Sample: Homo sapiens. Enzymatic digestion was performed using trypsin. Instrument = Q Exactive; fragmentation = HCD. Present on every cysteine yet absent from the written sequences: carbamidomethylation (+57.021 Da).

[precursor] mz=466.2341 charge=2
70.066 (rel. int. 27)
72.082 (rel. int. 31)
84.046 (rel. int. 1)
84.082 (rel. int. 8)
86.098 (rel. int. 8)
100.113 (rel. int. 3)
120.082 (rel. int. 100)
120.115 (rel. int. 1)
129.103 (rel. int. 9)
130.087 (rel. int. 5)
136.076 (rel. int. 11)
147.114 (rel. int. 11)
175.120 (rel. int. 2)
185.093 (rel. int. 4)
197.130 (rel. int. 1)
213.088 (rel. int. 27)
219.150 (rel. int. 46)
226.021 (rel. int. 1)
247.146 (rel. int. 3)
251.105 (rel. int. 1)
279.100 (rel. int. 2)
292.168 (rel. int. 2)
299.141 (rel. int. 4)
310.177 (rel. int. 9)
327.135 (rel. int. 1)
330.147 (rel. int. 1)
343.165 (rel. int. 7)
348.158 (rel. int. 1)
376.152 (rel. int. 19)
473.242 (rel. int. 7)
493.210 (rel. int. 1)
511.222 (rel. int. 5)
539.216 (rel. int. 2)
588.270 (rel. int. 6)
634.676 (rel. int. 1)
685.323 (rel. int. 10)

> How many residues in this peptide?
The peptide has 7 residues.

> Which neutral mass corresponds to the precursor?
930.454 Da, i.e. (m/z − 1.00728) × 2.

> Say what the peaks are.
y1 = 147.114, y2 = 310.177, y3 = 473.242, y4 = 588.270, y5 = 685.323, y5(2+) = 343.165, b2 = 247.146, y1-H2O = 129.103, y1-NH3 = 130.087, y2-H2O = 292.168, a2 = 219.150, int. PD-CO = 185.093, int. VP = 197.130, int. PD = 213.088, int. DY-CO = 251.105, int. DY = 279.100, int. YY-CO = 299.141, int. YY = 327.135, int. PDY = 376.152, int. PDYY = 539.216, imm P = 70.066, imm V = 72.082, imm K-NH3 = 84.082, imm F = 120.082, imm Y = 136.076

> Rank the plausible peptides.
FVPDYYK - 0.99